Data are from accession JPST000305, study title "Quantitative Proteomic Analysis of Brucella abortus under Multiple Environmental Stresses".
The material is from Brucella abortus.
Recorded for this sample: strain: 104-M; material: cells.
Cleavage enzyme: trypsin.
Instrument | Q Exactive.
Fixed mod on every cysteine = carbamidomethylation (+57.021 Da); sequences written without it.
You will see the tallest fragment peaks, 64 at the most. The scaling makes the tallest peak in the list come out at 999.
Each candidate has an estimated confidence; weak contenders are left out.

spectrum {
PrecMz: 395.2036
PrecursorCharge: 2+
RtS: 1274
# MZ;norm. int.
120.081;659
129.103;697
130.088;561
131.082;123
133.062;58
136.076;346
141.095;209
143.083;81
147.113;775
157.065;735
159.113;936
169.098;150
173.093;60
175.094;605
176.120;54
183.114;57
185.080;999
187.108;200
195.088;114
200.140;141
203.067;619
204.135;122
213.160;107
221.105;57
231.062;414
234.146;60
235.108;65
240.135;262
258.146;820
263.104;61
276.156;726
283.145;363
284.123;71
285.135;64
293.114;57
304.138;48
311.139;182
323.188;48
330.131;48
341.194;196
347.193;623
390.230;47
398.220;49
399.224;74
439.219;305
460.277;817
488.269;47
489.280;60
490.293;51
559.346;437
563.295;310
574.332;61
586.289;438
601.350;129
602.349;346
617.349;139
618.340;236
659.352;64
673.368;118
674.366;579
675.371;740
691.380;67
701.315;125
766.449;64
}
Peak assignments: y2-H2O at 258.15, y4 at 460.28, y1 at 147.11, y2 at 276.16, y1-H2O at 129.10, y3 at 347.19, a2 at 203.07, y1-NH3 at 130.09, y5 at 559.35, b2 at 231.06, internal DVLA at 399.22, b3 at 330.13
Peptide call: DDVLAEK, near certain, 99%
Formula: C33H56N8O14; Calculated mass: 788.3916 Da; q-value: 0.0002; Residues whose order the peaks leave open: none